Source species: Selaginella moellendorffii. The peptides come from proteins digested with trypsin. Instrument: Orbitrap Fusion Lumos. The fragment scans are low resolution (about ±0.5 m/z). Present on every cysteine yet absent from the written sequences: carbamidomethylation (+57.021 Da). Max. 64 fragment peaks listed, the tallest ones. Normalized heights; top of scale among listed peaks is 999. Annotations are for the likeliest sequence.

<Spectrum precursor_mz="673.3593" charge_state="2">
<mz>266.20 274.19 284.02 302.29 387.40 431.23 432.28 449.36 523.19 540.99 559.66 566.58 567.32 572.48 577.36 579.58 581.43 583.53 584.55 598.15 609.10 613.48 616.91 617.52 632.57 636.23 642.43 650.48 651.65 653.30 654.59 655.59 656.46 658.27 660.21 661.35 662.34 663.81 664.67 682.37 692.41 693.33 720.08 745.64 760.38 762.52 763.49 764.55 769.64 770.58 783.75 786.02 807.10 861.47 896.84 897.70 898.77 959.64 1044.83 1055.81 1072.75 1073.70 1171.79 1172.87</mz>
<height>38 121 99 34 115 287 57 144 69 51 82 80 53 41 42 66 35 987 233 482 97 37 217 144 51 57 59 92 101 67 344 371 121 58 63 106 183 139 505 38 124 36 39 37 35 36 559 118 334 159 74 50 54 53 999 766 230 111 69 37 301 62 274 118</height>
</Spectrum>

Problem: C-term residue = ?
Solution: Arginine, i.e. R.

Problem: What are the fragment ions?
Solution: 387.40: y(3) +IVR | 583.53: y(5) +PV | 654.59: y(6) +A | 769.64: y(7) +D | 897.70: y(8) +Q | 1044.83: y(9) +F | 523.19: y(9)^2 | 616.91: y(11)^2 +TS | 302.29: b(3) +[+42.0106]-ATS | 449.36: b(4) +F | 577.36: b(5) +Q | 692.41: b(6) +D | 763.49: b(7) +A | 959.64: b(9) +PV | 1072.75: b(10) +I | 1171.79: b(11) +V | 431.23: b(4)-18 | 274.19: a(3) or y(2) | 566.58: y(10)^2 or y(5)-17 | 664.67: p-18^2 | 584.55: y(5) M+1 | 693.33: b(6) M+1 | 764.55: b(7) M+1 | 770.58: y(7) M+1 | 898.77: y(8) M+1 | 1073.70: b(10) M+1 | 1172.87: b(11) M+1

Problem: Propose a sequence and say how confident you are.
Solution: [+42.0106]-ATSFQDAPVIVR
ID confidence: 99%

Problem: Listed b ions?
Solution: b3, b4, b5, b6, b7, b9, b10 and b11.

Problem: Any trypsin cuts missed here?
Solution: None present.

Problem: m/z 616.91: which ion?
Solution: m/z: 616.91 | Ion: y(11)^2 | Description: the last 11 residues (TSFQDAPVIVR), charge 2+

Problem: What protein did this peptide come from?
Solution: Cytochrome c domain-containing protein (SELMODRAFT_90767, D8RC36), residues 2 to 13; it is shared, with other genes numbering 1.